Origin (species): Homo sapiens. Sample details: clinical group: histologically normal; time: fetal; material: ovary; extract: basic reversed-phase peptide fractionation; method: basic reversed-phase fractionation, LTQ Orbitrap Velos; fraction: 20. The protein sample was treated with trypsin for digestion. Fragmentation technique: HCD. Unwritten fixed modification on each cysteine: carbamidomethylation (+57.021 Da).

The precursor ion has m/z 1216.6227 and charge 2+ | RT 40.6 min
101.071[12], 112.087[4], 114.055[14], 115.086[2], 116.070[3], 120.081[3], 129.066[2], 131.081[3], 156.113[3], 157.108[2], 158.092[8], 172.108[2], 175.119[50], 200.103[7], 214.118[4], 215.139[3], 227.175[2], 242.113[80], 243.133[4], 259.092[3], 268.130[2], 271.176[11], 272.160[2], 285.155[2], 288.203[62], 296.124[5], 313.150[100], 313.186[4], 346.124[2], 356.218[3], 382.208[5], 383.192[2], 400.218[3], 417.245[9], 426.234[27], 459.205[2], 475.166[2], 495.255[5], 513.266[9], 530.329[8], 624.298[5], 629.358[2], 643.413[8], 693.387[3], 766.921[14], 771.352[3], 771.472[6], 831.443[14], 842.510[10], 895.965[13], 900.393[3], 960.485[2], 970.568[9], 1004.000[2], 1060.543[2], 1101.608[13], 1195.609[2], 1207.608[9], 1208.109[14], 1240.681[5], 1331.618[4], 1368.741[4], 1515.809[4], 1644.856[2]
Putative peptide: (ac)-AQALSEEEFQRMQAQLLELR, near certain, 99%
Mods: acetylation on the N-terminus; Formula: C104H170N30O35S; Monoisotopic mass: 2431.2166 Da; Error: +5.9 ppm; Explained intensity: 96%; Protein's organism: Homo sapiens; Observed mass: 2431.231 Da; Order not fixed by the main ion series: none
Explained peaks:
101.071[12] imm. Q, 112.087[4] imm. R-NH3, 114.055[14] b1, 115.086[2] n/a, 116.070[3] n/a, 120.081[3] imm. F, 129.066[2] n/a, 131.081[3] n/a, 156.113[3] n/a, 157.108[2] y1-H2O, 158.092[8] y1-NH3, 172.108[2] int. QA-CO, 175.119[50] y1, 200.103[7] int. QA, 214.118[4] a2, 215.139[3] int. LE-CO, 227.175[2] int. LL, 242.113[80] b2, 243.133[4] int. LE, 259.092[3] int. EE, 268.130[2] n/a, 271.176[11] y2-NH3, 272.160[2] int. ALS, 285.155[2] a3, 288.203[62] y2, 296.124[5] b3-NH3, 313.150[100] b3, 313.186[4] int. QAL, 346.124[2] int. SEE, 356.218[3] int. LLE, 382.208[5] n/a, 383.192[2] n/a, 400.218[3] y3-NH3, 417.245[9] y3, 426.234[27] b4, 459.205[2] int. LSEE, 475.166[2] int. SEEE, 495.255[5] b5-H2O, 513.266[9] b5, 530.329[8] y4, 624.298[5] b6-H2O, 629.358[2] y10^2, 643.413[8] y5, 693.387[3] y11^2, 766.921[14] y12^2, 771.352[3] b7, 771.472[6] y6, 831.443[14] y13^2, 842.510[10] y7, 895.965[13] y14^2, 900.393[3] b8, 960.485[2] y15^2, 970.568[9] y8, 1004.000[2] y16^2, 1060.543[2] y17^2, 1101.608[13] y9, 1195.609[2] n/a, 1207.608[9] parent-H2O^2, 1208.109[14] parent-NH3^2, 1240.681[5] y10-NH3, 1331.618[4] b11, 1368.741[4] y11-NH3, 1515.809[4] y12-NH3, 1644.856[2] y13-NH3